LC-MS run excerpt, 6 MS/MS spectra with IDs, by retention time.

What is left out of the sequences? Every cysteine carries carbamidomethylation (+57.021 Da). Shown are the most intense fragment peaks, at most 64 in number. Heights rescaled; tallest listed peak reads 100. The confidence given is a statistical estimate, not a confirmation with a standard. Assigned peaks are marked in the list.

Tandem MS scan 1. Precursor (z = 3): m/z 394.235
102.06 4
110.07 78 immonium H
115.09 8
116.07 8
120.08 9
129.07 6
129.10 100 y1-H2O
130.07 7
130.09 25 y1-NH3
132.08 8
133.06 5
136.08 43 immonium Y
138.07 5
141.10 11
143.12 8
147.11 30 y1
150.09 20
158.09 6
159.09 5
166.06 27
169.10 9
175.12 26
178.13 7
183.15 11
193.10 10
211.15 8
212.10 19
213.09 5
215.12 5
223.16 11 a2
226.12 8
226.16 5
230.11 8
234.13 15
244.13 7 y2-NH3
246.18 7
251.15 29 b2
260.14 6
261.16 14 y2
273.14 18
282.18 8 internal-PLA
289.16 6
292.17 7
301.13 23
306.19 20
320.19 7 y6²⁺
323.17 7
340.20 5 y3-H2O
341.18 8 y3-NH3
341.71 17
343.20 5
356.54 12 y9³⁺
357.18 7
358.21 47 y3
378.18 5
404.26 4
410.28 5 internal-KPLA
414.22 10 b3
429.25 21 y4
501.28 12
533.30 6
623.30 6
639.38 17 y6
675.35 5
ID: IHYKPLAPNK 0.99
Chemical formula: C56H89N15O13 | Calculated mass: 1179.6764 Da

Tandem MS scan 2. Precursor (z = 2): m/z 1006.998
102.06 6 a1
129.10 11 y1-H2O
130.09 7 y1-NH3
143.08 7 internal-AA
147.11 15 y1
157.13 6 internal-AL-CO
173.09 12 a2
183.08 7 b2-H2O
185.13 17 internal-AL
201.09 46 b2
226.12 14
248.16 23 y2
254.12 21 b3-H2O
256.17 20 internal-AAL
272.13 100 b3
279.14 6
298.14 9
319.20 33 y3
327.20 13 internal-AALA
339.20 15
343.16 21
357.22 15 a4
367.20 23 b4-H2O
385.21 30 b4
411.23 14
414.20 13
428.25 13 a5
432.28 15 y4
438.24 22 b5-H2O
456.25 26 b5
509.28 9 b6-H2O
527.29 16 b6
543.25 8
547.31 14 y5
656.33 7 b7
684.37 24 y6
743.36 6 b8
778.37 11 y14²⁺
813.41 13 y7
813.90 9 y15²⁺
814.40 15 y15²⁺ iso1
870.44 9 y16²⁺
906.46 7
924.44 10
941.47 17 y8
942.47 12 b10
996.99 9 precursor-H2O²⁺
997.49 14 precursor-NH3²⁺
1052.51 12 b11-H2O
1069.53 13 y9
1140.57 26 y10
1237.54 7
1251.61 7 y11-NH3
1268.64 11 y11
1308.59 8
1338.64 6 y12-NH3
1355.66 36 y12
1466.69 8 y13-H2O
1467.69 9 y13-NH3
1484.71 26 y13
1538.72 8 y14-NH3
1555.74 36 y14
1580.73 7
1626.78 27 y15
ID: EAALAAESQAQQEHDIATK selected as M+2 0.99
Chemical formula: C83H135N25O33 | Calculated mass: 2009.9654 Da

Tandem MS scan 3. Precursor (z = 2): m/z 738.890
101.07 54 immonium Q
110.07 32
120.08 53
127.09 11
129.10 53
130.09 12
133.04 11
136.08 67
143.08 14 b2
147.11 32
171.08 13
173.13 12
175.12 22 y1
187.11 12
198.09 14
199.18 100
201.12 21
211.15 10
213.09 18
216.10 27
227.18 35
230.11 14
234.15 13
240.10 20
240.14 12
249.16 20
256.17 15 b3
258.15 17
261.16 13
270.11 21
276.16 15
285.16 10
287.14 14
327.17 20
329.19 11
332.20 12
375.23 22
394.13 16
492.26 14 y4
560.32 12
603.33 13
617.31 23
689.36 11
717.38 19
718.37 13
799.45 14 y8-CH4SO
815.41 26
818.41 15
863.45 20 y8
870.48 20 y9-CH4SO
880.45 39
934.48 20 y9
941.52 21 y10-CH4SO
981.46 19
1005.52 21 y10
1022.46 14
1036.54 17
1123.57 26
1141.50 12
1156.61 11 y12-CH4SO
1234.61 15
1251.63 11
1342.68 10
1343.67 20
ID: AAISQAASNAVAM[+15.9949]VR selected as M+1 0.90
Chemical formula: C60H106N20O21S | Calculated mass: 1474.7562 Da

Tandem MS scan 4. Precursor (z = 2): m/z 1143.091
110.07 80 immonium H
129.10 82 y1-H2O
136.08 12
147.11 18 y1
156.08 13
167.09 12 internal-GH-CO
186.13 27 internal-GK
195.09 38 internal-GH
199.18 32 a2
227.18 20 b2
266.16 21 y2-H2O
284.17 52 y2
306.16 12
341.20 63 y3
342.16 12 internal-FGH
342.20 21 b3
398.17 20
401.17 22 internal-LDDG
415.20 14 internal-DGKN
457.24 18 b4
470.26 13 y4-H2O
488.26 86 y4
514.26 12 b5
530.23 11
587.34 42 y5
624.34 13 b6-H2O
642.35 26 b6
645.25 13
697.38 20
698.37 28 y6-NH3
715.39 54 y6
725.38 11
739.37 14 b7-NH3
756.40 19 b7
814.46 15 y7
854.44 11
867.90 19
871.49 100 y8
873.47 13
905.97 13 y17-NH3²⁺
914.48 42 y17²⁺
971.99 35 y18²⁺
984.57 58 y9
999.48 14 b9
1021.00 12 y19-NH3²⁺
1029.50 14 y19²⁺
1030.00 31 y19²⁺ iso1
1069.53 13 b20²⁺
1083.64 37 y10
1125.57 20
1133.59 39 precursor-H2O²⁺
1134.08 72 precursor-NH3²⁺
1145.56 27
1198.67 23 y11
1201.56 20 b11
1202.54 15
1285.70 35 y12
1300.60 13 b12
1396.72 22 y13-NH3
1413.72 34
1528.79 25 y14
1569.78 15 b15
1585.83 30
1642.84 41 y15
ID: LLDDGKNDQSDVLGVQVFGHK selected as M+1 0.99
Chemical formula: C99H158N28O34 | Calculated mass: 2283.1495 Da

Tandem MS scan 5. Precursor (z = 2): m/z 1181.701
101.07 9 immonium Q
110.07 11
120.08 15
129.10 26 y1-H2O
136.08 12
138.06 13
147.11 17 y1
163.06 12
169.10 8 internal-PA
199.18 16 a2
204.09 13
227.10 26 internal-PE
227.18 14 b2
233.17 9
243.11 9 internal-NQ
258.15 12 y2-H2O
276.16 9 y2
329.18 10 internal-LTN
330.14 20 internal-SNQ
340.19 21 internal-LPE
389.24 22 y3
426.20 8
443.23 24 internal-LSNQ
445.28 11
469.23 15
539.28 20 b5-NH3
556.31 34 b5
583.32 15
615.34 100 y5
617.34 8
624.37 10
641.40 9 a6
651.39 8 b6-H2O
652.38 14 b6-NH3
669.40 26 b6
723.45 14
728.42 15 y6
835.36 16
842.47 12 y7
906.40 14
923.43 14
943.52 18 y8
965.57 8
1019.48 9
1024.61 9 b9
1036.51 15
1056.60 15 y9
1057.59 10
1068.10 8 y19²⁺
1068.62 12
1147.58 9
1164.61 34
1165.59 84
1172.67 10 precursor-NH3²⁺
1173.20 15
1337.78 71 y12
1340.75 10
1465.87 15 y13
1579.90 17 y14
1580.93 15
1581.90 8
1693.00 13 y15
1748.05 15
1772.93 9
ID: LLSNQLLNKPAILTNLPELEK selected as M+1 0.99
Chemical formula: C107H185N27O32 | Calculated mass: 2360.3679 Da

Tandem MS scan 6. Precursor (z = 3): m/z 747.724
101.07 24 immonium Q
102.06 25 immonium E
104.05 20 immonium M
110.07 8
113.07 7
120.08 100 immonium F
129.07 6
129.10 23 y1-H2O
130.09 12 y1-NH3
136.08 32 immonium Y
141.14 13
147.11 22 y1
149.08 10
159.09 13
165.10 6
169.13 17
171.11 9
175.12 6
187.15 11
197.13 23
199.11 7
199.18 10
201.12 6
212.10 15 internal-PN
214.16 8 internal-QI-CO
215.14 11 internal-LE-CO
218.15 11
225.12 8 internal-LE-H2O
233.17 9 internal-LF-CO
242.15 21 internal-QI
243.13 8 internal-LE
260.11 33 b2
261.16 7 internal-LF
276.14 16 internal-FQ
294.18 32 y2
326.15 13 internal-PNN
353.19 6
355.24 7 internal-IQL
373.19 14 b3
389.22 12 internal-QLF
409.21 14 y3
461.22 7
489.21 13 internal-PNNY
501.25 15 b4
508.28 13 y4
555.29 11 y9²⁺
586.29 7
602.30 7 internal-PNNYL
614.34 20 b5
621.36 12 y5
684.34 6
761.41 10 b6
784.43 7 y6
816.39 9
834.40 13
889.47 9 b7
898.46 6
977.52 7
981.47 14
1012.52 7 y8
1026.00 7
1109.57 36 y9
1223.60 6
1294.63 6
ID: MQIQLFQLEPNNYLVDFK selected as M+1 0.99
Chemical formula: C104H158N24O29S | Calculated mass: 2239.1347 Da

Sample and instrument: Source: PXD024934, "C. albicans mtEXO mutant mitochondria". The biological source of the sample is Candida albicans. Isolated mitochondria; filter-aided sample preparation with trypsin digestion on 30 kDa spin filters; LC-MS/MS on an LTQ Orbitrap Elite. Sample conditions: material: isolated mitochondria; extract: FASP trypsin digest. The peptides come from proteins digested with trypsin. These are HCD spectra acquired on LTQ Orbitrap Elite.